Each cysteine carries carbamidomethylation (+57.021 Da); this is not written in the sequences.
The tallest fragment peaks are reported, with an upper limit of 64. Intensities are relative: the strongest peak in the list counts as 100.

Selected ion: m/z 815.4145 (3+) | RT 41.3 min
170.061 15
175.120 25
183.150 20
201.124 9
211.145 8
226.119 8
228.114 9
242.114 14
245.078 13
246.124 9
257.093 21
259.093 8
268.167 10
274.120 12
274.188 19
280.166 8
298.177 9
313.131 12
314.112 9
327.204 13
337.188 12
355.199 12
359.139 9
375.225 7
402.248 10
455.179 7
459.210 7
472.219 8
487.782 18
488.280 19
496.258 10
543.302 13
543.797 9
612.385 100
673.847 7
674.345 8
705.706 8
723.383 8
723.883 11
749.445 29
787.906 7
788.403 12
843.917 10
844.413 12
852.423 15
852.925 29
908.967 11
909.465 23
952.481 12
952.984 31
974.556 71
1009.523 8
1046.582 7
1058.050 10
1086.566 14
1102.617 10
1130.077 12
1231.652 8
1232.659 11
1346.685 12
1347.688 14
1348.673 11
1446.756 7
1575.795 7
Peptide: WSGPLSLQ[Deamidated]EVDEQPQHPLQVR
Assignment confidence: 0.90
Modifications: deamidation on Q8 | Chemical formula: C108H166N30O35 | Monoisotopic mass: 2443.2132 Da | Error: +3.5 ppm | Share of listed intensity explained: 72% | Bonds covered: 15 of 20 | Order not fixed by the main ion series: W1-S2, G3-L5, P14-Q15, P17-L18
Identified fragments:
- 175.120: y1
- 183.150: internal PL-CO
- 201.124: internal LS
- 211.145: internal PL
- 226.119: internal QP
- 242.114: internal SGP
- 245.078: internal DE
- 246.124: a2
- 259.093: internal Q[Deamidated]E
- 268.167: internal GPL
- 274.120: b2
- 274.188: y2
- 280.166: internal PLS-H2O
- 298.177: internal PLS
- 313.131: b3-H2O
- 355.199: internal SGPL
- 375.225: y6++
- 402.248: y3
- 459.210: internal SLQ[Deamidated]E
- 487.782: y8++
- 488.280: y8++ 13C
- 543.302: y9-NH3++
- 612.385: y5
- 673.847: y11++
- 674.345: y11++ 13C
- 723.383: y12++
- 723.883: y12++ 13C
- 749.445: y6
- 787.906: y13++
- 788.403: y13++ 13C
- 843.917: y14-NH3++
- 844.413: y14-NH3++ 13C
- 852.423: y14++
- 852.925: y14++ 13C
- 908.967: y15++
- 952.481: y16++
- 974.556: y8
- 1102.617: y9
- 1231.652: y10
- 1232.659: y10 13C
- 1346.685: y11
- 1347.688: y11 13C

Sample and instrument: Protein digestion was performed with trypsin. Measured on Q Exactive HF.